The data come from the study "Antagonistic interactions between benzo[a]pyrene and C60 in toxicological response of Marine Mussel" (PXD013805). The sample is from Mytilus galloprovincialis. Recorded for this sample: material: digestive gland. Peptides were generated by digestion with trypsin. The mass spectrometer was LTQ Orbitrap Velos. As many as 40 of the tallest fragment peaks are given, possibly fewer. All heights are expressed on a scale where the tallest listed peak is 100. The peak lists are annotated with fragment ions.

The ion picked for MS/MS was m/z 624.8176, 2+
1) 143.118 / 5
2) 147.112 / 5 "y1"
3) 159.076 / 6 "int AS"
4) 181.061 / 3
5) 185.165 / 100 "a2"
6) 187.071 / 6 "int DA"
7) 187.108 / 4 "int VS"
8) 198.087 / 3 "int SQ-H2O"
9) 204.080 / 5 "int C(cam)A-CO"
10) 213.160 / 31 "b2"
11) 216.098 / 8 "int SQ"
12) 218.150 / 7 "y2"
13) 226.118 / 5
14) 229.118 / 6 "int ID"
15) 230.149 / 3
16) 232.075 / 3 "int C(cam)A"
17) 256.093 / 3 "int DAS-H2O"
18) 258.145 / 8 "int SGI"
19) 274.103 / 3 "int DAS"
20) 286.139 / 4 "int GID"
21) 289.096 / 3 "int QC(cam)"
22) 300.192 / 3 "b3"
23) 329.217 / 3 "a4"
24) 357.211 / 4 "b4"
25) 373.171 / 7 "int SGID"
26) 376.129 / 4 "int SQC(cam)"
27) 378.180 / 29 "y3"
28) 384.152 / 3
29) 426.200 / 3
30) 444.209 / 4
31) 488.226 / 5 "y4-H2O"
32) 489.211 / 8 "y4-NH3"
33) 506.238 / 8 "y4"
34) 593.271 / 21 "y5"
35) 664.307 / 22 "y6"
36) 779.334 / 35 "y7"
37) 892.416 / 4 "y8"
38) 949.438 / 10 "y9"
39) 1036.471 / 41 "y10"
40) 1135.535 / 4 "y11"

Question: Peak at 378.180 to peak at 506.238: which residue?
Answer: The residue mass of glutamine (Q) is 128.059, which matches the gap of 128.058.

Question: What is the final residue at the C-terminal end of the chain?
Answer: Residue: lysine (K).

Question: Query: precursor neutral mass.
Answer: From (m/z − 1.00728) × 2 we get 1247.621 Da.

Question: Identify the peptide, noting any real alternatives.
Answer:
1. IVSGIDASQC(cam)AK, 99%

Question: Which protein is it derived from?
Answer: Apple domain-containing protein (MGAL_10B035461, A0A8B6D329), residues 862 to 873.